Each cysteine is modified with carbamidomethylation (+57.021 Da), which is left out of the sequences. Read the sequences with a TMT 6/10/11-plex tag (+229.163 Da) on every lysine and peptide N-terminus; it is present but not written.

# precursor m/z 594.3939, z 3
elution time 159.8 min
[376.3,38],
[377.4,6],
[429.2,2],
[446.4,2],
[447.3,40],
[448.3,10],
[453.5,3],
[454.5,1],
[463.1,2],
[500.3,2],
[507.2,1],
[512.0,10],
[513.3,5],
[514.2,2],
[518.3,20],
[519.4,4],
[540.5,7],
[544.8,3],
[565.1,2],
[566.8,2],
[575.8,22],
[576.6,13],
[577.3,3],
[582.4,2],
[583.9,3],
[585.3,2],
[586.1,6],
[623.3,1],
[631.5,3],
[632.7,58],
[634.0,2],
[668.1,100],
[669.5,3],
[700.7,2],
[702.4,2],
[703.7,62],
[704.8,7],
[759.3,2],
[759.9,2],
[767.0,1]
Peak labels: 376.3 y1 +K | 447.3 y2 +A | 518.3 y3 +A | 631.5 y4 +L | 702.4 y5 +A | 513.3 b3 +LAV | 512.0 b8^2 | 540.5 b9^2 +G | 575.8 b10^2 +A | 632.7 b11^2 +L | 668.1 b12^2 +A | 703.7 b13^2 +A | 500.3 y3-18 | 377.4 y1+i | 448.3 y2+i | 514.2 b3+i | 519.4 y3+i
Peptide matches:
#1 LAVPLSLVGALAAK	very strong, 99%
Modified residues: only the fixed ones; Calculated mass: 1780.1592 Da; Share of listed intensity explained: 86%; Bonds covered: 7 of 13; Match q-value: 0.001; Measured neutral mass: 1780.160 Da; Residues the ladder does not order: L1-V3, P4-V8

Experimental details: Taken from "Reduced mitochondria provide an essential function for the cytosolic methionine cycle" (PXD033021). Organism: Paratrimastix pyriformis. Cleavage enzyme: trypsin. Instrument and fragmentation method: Orbitrap Fusion, CID. Low-resolution MS/MS; allow 0.5 m/z on fragment masses.